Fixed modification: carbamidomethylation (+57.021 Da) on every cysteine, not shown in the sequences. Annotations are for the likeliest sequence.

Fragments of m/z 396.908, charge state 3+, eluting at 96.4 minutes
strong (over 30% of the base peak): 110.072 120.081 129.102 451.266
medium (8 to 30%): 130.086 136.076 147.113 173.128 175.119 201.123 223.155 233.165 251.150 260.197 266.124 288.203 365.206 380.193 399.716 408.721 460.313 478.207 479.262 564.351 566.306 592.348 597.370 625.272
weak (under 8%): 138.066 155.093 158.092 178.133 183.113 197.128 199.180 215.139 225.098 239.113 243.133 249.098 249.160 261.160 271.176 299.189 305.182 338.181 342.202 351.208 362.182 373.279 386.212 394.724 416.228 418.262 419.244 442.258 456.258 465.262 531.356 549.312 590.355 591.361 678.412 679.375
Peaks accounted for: 147.113 = y1, 260.197 = y2, 373.279 = y3, 460.313 = y4, 597.370 = y5, 299.189 = y5 2+, 251.150 = b2, 380.193 = b3, 479.262 = b4, 592.348 = b5, 365.206 = b6 2+, 408.721 = b7 2+, 465.262 = b8 2+, 129.102 = y1-H2O, 130.086 = y1-NH3, 362.182 = b3-H2O, 399.716 = b7-H2O 2+, 456.258 = b8-H2O 2+, 223.155 = a2, 173.128 = int SL-CO, 183.113 = int SL-H2O, 201.123 = int SL, 215.139 = int LE-CO, 225.098 = int HS, 243.133 = int LE, 338.181 = int LHS, 342.202 = int LEV, 110.072 = immonium H
Best match: HLEVLHSLLK 0.99
Formula: C55H93N15O14; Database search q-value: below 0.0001
Looks chimeric with: HQPDFIYLR/3 at m/z 396.88, with 175.119 = y1, 266.124 = b2, 288.203 = y2, 451.266 = y3, 478.207 = b4, 564.351 = y4, 625.272 = b5

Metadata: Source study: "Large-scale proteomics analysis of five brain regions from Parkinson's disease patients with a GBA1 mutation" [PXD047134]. Species sampled: Homo sapiens. Proteins were proteolysed with trypsin. Note that the data were acquired on Q Exactive HF with HCD fragmentation.